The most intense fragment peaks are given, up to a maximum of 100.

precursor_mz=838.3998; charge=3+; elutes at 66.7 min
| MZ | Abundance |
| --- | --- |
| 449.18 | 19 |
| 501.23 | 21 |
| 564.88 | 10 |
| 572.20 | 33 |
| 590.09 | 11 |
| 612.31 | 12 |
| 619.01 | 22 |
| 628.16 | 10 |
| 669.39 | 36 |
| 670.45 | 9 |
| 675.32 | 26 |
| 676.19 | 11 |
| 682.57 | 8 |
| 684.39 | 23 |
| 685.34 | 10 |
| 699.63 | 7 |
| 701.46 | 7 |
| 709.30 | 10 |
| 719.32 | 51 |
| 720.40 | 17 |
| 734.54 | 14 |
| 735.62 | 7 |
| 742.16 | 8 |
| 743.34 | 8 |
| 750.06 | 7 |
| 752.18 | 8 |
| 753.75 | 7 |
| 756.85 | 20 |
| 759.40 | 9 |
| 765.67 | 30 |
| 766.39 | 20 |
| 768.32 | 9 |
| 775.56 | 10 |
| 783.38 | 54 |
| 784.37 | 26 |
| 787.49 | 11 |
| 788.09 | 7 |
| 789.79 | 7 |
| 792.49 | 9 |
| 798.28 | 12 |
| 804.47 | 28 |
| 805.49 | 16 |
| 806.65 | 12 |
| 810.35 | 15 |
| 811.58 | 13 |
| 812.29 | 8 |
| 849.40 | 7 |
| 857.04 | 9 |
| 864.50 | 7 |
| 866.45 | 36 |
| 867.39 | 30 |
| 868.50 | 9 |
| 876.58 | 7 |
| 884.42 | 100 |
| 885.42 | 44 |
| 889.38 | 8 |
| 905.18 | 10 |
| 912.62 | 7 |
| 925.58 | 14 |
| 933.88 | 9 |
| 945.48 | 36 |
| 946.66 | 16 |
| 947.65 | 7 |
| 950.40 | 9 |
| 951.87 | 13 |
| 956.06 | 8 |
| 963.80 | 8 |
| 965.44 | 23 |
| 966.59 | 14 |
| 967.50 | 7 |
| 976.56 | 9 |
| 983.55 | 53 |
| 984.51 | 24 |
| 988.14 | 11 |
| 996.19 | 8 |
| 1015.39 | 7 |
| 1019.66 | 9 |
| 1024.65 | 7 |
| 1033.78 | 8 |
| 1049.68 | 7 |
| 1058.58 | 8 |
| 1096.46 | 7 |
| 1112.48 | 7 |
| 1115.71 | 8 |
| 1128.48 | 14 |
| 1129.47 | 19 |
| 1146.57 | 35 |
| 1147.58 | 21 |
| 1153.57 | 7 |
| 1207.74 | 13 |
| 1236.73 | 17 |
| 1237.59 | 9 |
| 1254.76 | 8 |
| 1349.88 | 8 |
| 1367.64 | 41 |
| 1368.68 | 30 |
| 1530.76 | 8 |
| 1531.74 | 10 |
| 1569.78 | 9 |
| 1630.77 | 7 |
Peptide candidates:
1. RSAGEAFIIC[Trioxidation]GTLYVTNGYSGGTK (fairly high, 90%)
Mods: trioxidation on C10
Elemental formula: C108H169N29O38S
Matched intensity: 57%
Bonds covered: 14 of 23
Observed mass: 2512.178 Da
Assignments: y5+ at 449.18, b5+ at 501.23, b6+ at 572.20, y6+ at 612.31, b12-H2O++ at 619.01, y7+ at 669.39, y7+ iso1 at 670.45, b13-H2O++ at 675.32, b13++ at 684.39, y14++ at 709.30, b7+ at 719.32, b7+ iso1 at 720.40, b14-H2O++ at 756.85, b14++ at 765.67, y8+ at 783.38, y8+ iso1 at 784.37, a8+ at 804.47, b16-H2O++ at 857.04, y9+ at 884.42, y9+ iso1 at 885.42, b9+ at 945.48, b9+ iso1 at 946.66, y10-H2O+ at 965.44, y10-H2O+ iso1 at 966.59, y10+ at 983.55, y10+ iso1 at 984.51, y11+ at 1146.57, y11+ iso1 at 1147.58, b11+ at 1153.57, b12+ at 1254.76, b13+ at 1367.64, b13+ iso1 at 1368.68, b14+ at 1530.76

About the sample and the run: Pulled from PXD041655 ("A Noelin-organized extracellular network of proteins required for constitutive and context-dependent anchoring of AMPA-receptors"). Species in the dataset: Mus musculus and Rattus norvegicus. Recorded for this sample: method: Orbitrap Elite, nanoLC-MS/MS, CID top-10, positive; genotype: wild type; treatment: affinity purification with anti-His-tag antibody. Digestion of the proteins employed trypsin. The method of fragmentation was CID. Fragments were measured at unit resolution, so match them within 0.5 m/z.